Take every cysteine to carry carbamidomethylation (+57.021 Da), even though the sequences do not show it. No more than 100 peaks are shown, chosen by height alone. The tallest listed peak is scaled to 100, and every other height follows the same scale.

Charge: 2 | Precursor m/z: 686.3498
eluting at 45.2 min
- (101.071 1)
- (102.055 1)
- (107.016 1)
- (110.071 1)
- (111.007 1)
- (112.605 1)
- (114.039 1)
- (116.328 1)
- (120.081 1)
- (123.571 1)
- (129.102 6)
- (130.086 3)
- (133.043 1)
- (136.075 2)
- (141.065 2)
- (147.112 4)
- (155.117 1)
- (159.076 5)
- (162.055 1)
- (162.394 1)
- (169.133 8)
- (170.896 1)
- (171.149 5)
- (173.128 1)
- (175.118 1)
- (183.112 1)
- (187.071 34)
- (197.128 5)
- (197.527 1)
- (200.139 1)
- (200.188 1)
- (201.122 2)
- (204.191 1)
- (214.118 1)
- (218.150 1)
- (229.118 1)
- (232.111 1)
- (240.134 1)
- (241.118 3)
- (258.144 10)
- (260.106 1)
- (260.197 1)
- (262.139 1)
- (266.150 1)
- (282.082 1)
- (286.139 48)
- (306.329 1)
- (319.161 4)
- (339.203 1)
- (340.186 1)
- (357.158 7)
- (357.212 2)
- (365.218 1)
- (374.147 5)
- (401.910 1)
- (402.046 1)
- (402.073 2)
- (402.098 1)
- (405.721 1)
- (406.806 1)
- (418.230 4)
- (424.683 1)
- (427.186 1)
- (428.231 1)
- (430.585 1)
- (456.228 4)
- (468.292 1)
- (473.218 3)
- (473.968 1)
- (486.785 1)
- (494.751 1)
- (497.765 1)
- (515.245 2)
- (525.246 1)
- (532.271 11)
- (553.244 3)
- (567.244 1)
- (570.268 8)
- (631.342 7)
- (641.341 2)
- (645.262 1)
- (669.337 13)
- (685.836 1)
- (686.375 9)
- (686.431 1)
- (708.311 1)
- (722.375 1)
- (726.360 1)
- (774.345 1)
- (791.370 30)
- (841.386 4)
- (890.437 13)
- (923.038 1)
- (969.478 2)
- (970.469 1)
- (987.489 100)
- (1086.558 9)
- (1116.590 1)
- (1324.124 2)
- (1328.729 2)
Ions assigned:
m/z 147.112: y1 +K
m/z 262.139: y2 +D
m/z 319.161: y3 +G
m/z 418.230: y4 +V
m/z 532.271: y5 +N
m/z 631.342: y6 +V
m/z 791.370: y7 +C
m/z 890.437: y8 +V
m/z 987.489: y9 +P
m/z 1086.558: y10 +V
m/z 187.071: b2 +GE
m/z 286.139: b3 +V
m/z 129.102: y1-H2O
m/z 130.086: y1-NH3
m/z 515.245: y5-NH3
m/z 774.345: y7-NH3
m/z 969.478: y9-H2O
m/z 970.469: y9-NH3
m/z 159.076: a2
m/z 258.144: a3
m/z 169.133: int VP-CO
m/z 197.128: int VP
m/z 201.122: int EV-CO
m/z 214.118: int VN
m/z 229.118: int EV
m/z 232.111: int VC-CO
m/z 260.106: int VC
m/z 357.158: int PVC
m/z 374.147: int CVN
m/z 456.228: int VPVC
m/z 473.218: int VCVN
m/z 570.268: int PVCVN
m/z 669.337: int PVCVNV
m/z 102.055: immonium E
m/z 133.043: immonium C(cam)
Candidate: GEVVPVCVNVGDK (confidence 0.99)
Formula: C58H98N16O20S
Monoisotopic mass: 1370.6864 Da
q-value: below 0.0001
Protein: 10 kDa heat shock protein, mitochondrial (G4VML2)
Organism: Schistosoma mansoni
Measured neutral mass: 1370.685 Da
Order taken from the database: G1-E2

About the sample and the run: The material is from Schistosoma mansoni. Sample details: material: esophageal fragment of adult worm; time: adult, 45 days after mouse infection. The protein sample was treated with trypsin for digestion. The instrument in this experiment was Q Exactive HF.